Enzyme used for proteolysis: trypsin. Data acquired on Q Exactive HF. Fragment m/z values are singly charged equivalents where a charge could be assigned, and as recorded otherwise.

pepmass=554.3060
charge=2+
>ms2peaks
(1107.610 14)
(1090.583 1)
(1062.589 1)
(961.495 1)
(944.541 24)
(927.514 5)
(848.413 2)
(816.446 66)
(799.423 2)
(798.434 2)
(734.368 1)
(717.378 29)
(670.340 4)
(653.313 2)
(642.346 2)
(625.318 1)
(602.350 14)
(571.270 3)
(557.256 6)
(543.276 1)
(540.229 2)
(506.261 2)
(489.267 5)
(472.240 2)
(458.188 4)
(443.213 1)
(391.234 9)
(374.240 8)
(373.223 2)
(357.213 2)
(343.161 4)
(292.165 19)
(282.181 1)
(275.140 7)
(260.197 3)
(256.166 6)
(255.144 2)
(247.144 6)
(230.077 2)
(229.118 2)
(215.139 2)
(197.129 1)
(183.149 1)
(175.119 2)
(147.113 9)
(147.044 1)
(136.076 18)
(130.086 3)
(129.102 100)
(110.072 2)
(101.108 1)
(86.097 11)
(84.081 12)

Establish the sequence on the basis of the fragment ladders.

The 2+ precursor at m/z 554.3060 corresponds to a neutral mass of 1106.597 Da.

y series (read from the C-terminus; start 19.018, water plus a proton):
y1 147.113: +128.095 = K
y2 260.197: +113.084 = L/I
y3 374.240: +114.043 = N
y4 489.267: +115.027 = D
y5 602.350: +113.083 = L/I
y6 717.378: +115.028 = D
y7 816.446: +99.068 = V
y8 944.541: +128.095 = K
From the last y ion to the intact peptide (MH+): 163.06 = Y

b series (read from the N-terminus; start 1.007, a proton):
b2 292.165: +291.158 = perhaps K + Y (order unknown)
b3 391.234: +99.069 = V
b4 506.261: +115.027 = D
b6 734.368: +228.107 = perhaps D + L/I, or E + V, or M + P (order unknown)
b7 848.413: +114.045 = N
b8 961.495: +113.082 = L/I
Gap between the last b ion and the whole peptide (MH+, less water): 128.10 = K

Answer: the peptide is YKVDIDNIK, with calculated mass 1106.597 Da. Caveat: nothing in these steps tells L from I.

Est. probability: 0.99
Peak labels:
129.102  y1-H2O
816.446  y7
717.378  y6
944.541  y8
292.165  b2
136.076  Imm-Y
1107.610  p
602.350  y5
84.081  Imm-K-NH3
86.097  Imm-L/I
391.234  b3
147.113  y1
374.240  y3
275.140  b2-NH3
489.267  y4
927.514  y8-NH3
458.188  DIDN internal
343.161  IDN internal
130.086  y1-NH3
260.197  y2
848.413  b7
799.423  y7-NH3
373.223  b3-H2O
357.213  y3-NH3
506.261  b4
472.240  y4-NH3
229.118  DI internal
230.077  DN internal
798.434  y7-H2O
443.213  VDID internal
734.368  b6
961.495  b8
101.108  Imm-K